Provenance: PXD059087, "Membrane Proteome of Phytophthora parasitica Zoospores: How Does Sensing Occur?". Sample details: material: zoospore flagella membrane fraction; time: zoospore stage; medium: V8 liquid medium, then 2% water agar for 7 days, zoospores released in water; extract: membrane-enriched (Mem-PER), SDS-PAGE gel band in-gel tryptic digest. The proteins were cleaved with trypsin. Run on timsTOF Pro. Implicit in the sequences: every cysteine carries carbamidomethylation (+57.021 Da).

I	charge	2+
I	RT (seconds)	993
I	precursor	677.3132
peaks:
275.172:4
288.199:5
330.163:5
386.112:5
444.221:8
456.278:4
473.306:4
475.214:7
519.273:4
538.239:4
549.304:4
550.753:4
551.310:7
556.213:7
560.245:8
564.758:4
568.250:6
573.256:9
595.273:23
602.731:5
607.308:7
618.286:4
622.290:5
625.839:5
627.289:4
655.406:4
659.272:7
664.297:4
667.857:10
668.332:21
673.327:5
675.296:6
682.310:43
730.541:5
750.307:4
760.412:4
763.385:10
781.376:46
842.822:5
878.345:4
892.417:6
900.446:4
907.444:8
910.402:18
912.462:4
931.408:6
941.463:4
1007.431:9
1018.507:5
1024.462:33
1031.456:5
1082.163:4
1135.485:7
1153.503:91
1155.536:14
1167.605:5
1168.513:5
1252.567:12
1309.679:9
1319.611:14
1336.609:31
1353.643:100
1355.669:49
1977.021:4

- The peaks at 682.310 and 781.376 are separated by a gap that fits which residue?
  The gap equals 99.066 and corresponds to valine (V), which has a residue mass of 99.068.

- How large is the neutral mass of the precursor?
  Mass (neutral) 1352.612 Da, computed as (m/z − 1.00728) × 2.

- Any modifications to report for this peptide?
  No modifications to list.

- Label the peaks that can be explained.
  y5 = 595.273, y6 = 682.310, y7 = 781.376, y8 = 910.402, y9 = 1024.462, y10 = 1153.503, y11 = 1252.567, b3 = 330.163, b5 = 573.256, b9 = 931.408, y6-H2O = 664.297, y8-H2O = 892.417, y9-NH3 = 1007.431, y10-H2O = 1135.485, y10-H2O++ = 568.250, y11-NH3++ = 618.286

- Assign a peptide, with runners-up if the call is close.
  TVENEVSGDFEK
Est. probability: 0.99
Close rivals: n/a

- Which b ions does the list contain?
  b3, b5 and b9.

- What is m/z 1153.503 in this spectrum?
  The peak at m/z 1153.503 belongs to y10, i.e. the last 10 residues (ENEVSGDFEK), charge 1+.

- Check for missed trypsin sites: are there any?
  No.